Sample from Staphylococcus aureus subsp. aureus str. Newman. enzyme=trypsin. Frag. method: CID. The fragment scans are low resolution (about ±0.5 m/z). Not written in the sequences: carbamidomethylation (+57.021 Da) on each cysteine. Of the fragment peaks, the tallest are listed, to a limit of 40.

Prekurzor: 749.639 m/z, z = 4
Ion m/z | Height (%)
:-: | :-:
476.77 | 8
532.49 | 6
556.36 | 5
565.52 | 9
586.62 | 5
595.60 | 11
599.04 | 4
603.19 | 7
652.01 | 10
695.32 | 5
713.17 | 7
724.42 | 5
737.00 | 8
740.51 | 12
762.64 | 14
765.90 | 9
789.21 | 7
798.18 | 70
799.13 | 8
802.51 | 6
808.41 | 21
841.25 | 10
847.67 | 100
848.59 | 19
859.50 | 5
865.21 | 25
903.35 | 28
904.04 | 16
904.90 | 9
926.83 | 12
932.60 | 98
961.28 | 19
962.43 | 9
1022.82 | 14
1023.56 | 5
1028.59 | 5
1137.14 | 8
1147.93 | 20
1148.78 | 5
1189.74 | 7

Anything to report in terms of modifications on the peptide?
None to report.

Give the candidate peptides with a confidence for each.
SNSDAVKPYINIVAVNDKDLDNKTYAK [high]

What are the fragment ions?
m/z 476.77: y8(2+)
m/z 532.49: y14(3+)
m/z 556.36: b6-18
m/z 565.52: y15(3+)
m/z 595.60: b11(2+)
m/z 603.19: y16(3+)
m/z 652.01: b12(2+)
m/z 724.42: y6
m/z 737.00: b14(2+)
m/z 762.64: y13(2+)
m/z 798.18: y14(2+)
m/z 808.41: y21(3+)
m/z 841.25: y22(3+)
m/z 847.67: y15(2+)
m/z 903.35: y24(3+)
m/z 904.04: y16(2+)
m/z 932.60: y25(3+)
m/z 961.28: y17(2+)
m/z 1022.82: b19(2+)
m/z 1147.93: y20(2+)
m/z 1189.74: b11

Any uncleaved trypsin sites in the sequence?
2, C-terminal to K18 and K23.

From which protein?
Lipoprotein (NWMN_0428, A0A0H3K722), residues 213 to 239.